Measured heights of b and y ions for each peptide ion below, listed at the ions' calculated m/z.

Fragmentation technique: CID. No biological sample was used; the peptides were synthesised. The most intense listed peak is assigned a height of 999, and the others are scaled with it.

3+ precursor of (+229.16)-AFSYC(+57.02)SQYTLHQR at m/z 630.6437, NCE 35
220.6219 50 y3(2+)
277.1639 30 y4(2+)
301.2073 50 b1
303.1775 300 y2
327.6877 100 y5(2+)
409.2194 170 y6(2+)
440.2365 659 y3
448.2757 140 b2
516.7647 170 y8(2+)
535.3077 519 b3
553.3205 500 y4
596.7800 210 y9(2+)
654.3682 999 y5
678.3117 40 y10(2+)
698.3711 849 b4
721.8277 30 y11(2+)
794.3768 330 b11(2+)
795.3619 110 y12(2+)
817.4315 909 y6
858.4017 949 b5
945.4338 340 b6
1032.5221 220 y8
1073.4923 340 b7
1192.5527 30 y9
1236.5557 50 b8
1337.6034 40 b9
1450.6874 70 b10

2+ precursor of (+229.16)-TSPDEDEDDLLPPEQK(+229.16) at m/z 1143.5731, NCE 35
376.2757 30 y1
418.2499 20 b2
504.3343 50 y2
630.3297 110 b4
633.3769 40 y3
730.4297 80 y4
759.3722 30 b5
827.4824 999 y5
828.9119 260 y12(2+)
874.3992 140 b6
940.5665 60 y6
1003.4418 30 b7
1053.6505 140 y7
1118.4688 140 b8
1168.6775 90 y8
1233.4956 230 b9
1283.7045 20 y9
1346.5797 160 b10
1412.7471 60 y10
1459.6638 579 b11
1527.7739 10 y11
1556.7166 20 b12
1656.8165 40 y12
1782.8119 20 b14
1868.8962 10 y14

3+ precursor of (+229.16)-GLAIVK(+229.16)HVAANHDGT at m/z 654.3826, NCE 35
400.2757 51 b2
429.1729 103 y4
471.3128 51 b3
520.8652 256 b6(2+)
543.2158 179 y5
584.3969 103 b4
589.3947 948 b7(2+)
638.9289 897 b8(2+)
639.8412 231 y10(2+)
674.4474 410 b9(2+)
683.4653 51 b5
685.2900 154 y7
709.9660 512 b10(2+)
766.9875 999 b11(2+)
784.3584 51 y8
835.5170 103 b12(2+)
921.4173 51 y9

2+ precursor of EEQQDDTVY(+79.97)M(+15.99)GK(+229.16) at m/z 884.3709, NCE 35
259.0925 10 b2
376.2757 120 y1
387.1510 50 b3
433.2972 260 y2
512.2428 50 y6(2+)
515.2096 90 b4
569.7563 20 y7(2+)
580.3326 230 y3
627.2698 30 y8(2+)
630.2366 70 b5
691.2991 130 y9(2+)
745.2635 70 b6
755.3283 220 y10(2+)
819.8496 200 y11(2+)
823.3622 999 y4
846.3112 110 b7
922.4307 160 y5
945.3796 100 b8
1023.4783 160 y6
1138.5052 150 y7
1188.4093 30 b9
1253.5322 130 y8
1335.4447 40 b10
1392.4661 10 b11

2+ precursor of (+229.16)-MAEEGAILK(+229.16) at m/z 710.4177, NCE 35
361.2107 430 b1
376.2757 829 y1
432.2478 320 b2
489.3598 879 y2
530.3160 30 y8(2+)
561.2904 699 b3
602.4438 460 y3
673.4810 210 y4
690.3330 909 b4
730.5024 999 y5
747.3544 310 b5
818.3915 859 b6
859.5450 639 y6
931.4756 969 b7
988.5876 519 y7
1044.5597 779 b8
1059.6248 859 y8

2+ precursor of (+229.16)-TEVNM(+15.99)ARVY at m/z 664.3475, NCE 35
460.2605 250 b2
524.2764 500 b7(2+)
559.3289 250 b3
573.8105 250 b8(2+)
655.3232 999 y5

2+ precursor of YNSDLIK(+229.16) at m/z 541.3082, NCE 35
278.1135 170 b2
365.1456 40 b3
376.2757 999 y1
402.7551 10 y5(2+)
459.7765 10 y6(2+)
480.1725 110 b4
489.3598 799 y2
593.2566 270 b5
602.4438 170 y3
706.3406 340 b6
717.4708 130 y4
804.5028 350 y5

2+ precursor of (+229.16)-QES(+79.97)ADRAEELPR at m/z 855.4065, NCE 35
272.1717 130 y2
358.2288 150 b1
385.2558 829 y3
487.2714 639 b2
498.7211 10 b6(2+)
514.2984 679 y4
528.7753 50 y9(2+)
534.2396 10 b7(2+)
598.7609 20 b8(2+)
612.2744 120 y10(2+)
643.3409 100 y5
654.2697 40 b3
663.2822 70 b9(2+)
714.3781 490 y6
719.8243 140 b10(2+)
725.3068 50 b4
768.3506 160 b11(2+)
840.3338 539 b5
870.4792 999 y7
985.5061 40 y8
996.4349 70 b6
1056.5432 210 y9
1067.4720 60 b7
1196.5146 290 b8
1223.5416 270 y10
1325.5573 350 b9
1352.5842 30 y11
1438.6412 130 b10
1535.6941 40 b11

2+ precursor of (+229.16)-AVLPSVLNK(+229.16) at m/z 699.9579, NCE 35
301.2073 230 b1
376.2757 80 y1
400.2757 490 b2
443.7816 40 y6(2+)
490.3187 110 y2
500.3236 20 y7(2+)
513.3598 669 b3
603.4027 160 y3
610.4125 20 b4
789.5032 50 y5
796.5130 80 b6
886.5559 999 y6
909.5970 60 b7
999.6400 240 y7
1023.6400 40 b8
1098.7084 100 y8

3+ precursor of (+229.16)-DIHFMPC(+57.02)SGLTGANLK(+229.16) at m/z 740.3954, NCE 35
298.1737 50 b3(2+)
345.1971 90 b1
371.7079 140 b4(2+)
376.2757 340 y1
416.7581 40 y6(2+)
437.2281 110 b5(2+)
458.2812 70 b2
473.3002 50 y7(2+)
489.3598 260 y2
501.8109 10 y8(2+)
545.3269 20 y9(2+)
565.7698 150 b7(2+)
595.3401 250 b3
603.4027 350 y3
609.2859 80 b8(2+)
625.3422 20 y10(2+)
637.7966 270 b9(2+)
673.8686 709 y11(2+)
674.4398 959 y4
694.3386 609 b10(2+)
731.4613 649 y5
742.4086 10 b4
744.8625 20 b11(2+)
773.3732 180 b12(2+)
808.8918 400 b13(2+)
812.9230 20 y13(2+)
832.5090 440 y6
865.9132 270 b14(2+)
873.4490 999 b5
881.4525 20 y14(2+)
922.4553 310 b15(2+)
937.9946 30 y15(2+)
945.5930 50 y7
970.5018 10 b6
1002.6145 90 y8
1089.6465 80 y9
1130.5325 20 b7
1249.6772 10 y10
1274.5859 10 b9
1346.7300 60 y11
1387.6700 20 b10

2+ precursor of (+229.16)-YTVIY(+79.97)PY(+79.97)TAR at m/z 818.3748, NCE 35
246.1561 30 y2
347.2037 50 y3
393.2336 260 b1
465.6616 20 y6(2+)
494.2812 360 b2
571.7378 10 y8(2+)
590.2334 20 y4
593.3496 539 b3
687.2862 739 y5
706.4337 999 b4
930.3159 839 y6
949.4634 709 b5
1043.3999 380 y7
1046.5161 20 b6
1142.4683 280 y8
1243.5160 250 y9
1289.5458 40 b7
1390.5935 20 b8
1461.6306 60 b9

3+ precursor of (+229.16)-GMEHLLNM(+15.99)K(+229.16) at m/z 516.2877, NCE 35
262.1592 14 y2(2+)
319.1807 130 y3(2+)
342.6705 956 b4(2+)
375.7227 72 y4(2+)
376.2757 232 y1
399.2125 999 b5(2+)
418.2321 14 b2
432.2647 174 y5(2+)
455.7545 507 b6(2+)
500.7942 58 y6(2+)
523.3112 101 y2
547.2748 174 b3
586.2937 145 b8(2+)
637.3541 550 y3
684.3337 492 b4
750.4381 261 y4
797.4177 116 b5
863.5222 14 y5
910.5018 29 b6

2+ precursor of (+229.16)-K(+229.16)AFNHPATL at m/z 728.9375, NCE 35
233.1496 20 y2
269.6528 30 y5(2+)
401.2395 150 y4
460.2919 110 b4(2+)
528.8214 999 b5(2+)
538.2984 30 y5
577.3478 170 b6(2+)
587.4281 70 b1
612.8663 769 b7(2+)
652.3413 30 y6
658.4652 40 b2
663.3901 160 b8(2+)
799.4097 20 y7
805.5336 50 b3
870.4468 40 y8
919.5765 190 b4
1056.6355 629 b5

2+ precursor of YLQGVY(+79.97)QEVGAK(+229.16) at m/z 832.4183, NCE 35
277.1547 60 b2
376.2757 769 y1
405.2133 120 b3
430.7556 50 y6(2+)
447.3128 230 y2
462.2347 90 b4
504.3343 999 y3
552.2704 50 y7(2+)
561.3031 200 b5
601.8046 190 y8(2+)
603.4027 480 y4
630.3154 210 y9(2+)
694.3447 500 y10(2+)
732.4453 290 y5
750.8867 380 y11(2+)
804.3328 679 b6
860.5039 270 y6
932.3914 130 b7
1061.4340 190 b8
1103.5336 699 y7
1160.5023 509 b9
1202.6019 130 y8
1217.5238 100 b10
1259.6234 569 y9
1288.5609 350 b11